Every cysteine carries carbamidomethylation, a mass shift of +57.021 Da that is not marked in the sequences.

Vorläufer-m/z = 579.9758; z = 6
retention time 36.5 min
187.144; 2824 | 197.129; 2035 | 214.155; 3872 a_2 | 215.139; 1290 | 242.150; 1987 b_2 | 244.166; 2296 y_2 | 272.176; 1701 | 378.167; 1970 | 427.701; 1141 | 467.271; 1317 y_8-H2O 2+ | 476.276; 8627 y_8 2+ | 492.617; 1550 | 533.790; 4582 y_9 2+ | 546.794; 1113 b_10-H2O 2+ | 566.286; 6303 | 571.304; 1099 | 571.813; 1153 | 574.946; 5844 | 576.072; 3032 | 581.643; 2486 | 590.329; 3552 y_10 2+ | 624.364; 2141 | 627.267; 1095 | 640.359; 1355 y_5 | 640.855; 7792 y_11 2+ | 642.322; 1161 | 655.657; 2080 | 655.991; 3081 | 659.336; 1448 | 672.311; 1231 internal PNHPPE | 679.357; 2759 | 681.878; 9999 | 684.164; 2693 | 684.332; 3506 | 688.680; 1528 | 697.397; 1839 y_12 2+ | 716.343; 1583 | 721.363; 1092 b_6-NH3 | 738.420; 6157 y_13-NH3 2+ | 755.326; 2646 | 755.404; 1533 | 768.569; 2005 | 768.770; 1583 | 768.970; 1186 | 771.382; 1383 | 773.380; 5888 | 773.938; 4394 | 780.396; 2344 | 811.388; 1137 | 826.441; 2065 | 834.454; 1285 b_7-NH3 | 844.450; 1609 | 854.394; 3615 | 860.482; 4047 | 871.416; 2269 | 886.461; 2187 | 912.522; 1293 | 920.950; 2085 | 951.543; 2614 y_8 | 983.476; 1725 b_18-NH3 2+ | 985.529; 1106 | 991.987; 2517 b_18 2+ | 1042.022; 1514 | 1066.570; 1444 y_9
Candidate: QLPERNLTSASNPNHPPEVLTLDPTLHMKPK
Confidence: 90%
Not ruled out: none found
Chemical formula: C152H248N44O47S
Theoretical neutral mass: 3473.8089 Da
Precursor mass error: +0.6 ppm
From protein: M-phase phosphoprotein 9 (MPHOSPH9, Q99550)
Protein's organism: Homo sapiens
Measured neutral mass: 3473.811 Da
Stretches of unproven order: Q1-L2, P3-E18, P24-L26, H27-K29, P30-K31

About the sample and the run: Species in the dataset: Homo sapiens and Mus musculus. The sample: genotype: JMJD5 catalytically dead mutant. The protease used was trypsin. Recorded with HCD fragmentation (instrument: Orbitrap Fusion Lumos).